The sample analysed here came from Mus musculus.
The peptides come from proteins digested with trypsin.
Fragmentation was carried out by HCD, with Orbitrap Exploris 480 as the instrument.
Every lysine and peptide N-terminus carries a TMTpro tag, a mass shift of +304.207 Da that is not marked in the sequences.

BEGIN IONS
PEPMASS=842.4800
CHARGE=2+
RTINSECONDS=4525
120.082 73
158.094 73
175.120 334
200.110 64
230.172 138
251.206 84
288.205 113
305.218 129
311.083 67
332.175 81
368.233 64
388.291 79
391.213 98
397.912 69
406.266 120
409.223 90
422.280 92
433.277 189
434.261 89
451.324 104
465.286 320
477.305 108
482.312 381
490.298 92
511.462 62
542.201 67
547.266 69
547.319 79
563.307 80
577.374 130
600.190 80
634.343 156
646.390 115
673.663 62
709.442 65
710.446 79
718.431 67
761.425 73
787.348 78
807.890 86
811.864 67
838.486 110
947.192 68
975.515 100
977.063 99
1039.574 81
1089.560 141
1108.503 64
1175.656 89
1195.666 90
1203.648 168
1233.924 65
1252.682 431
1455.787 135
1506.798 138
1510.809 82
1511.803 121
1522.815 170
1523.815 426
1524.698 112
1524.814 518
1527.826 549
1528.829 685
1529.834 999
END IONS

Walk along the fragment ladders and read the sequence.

Precursor record: m/z 842.4800 | charge 2+ | neutral mass 1682.945 Da.

Series: y; read from: C-terminus; start: water plus a proton (19.018):
y1 175.120: +156.102 = R
y2 288.205: +113.085 = L/I
y4 482.312: +194.107 = perhaps P + P
y6 709.442: +227.130 = possibly A + R, or L/I + N, or Q + V
y7 838.486: +129.044 = E
Going from the last y ion to the whole peptide (MH+): 845.47 = a gap of unknown composition

Series: b; read from: N-terminus; start: a proton (1.007):
b1 433.277: +432.270 = Q with the terminal +304.21
b2 490.298: +57.021 = G
b3 547.319: +57.021 = G
b4 646.390: +99.071 = V
b ion 975.515: +329.125 = a gap of unknown composition
b ion 1089.560: +114.045 = N

From b 646.390, y 838.486 and the neutral mass: 200.08 = possibly A + E
From b 1089.560, y 482.312 and the neutral mass: 113.09 = L/I

These singly charged ions give only part of the sequence: QGGV<200.08>ENL<194.107>LR. Leu and Ile weigh the same, so both are written L.

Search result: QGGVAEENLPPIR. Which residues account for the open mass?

200.08: AE, 200.080 by calculation
194.107: PP, 194.106 by calculation
Calculated mass 1682.928 Da; observed 1682.945 Da.

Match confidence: 99%
Interpreted peaks: 158.094 is y1-NH3 | 175.120 is y1 | 288.205 is y2 | 305.218 is intact tag | 368.233 is y3-NH3 | 433.277 is b1 | 465.286 is y4-NH3 | 482.312 is y4 | 490.298 is b2 | 547.319 is b3 | 646.390 is b4 | 709.442 is y6 | 838.486 is y7 | 975.515 is b7 | 1089.560 is b8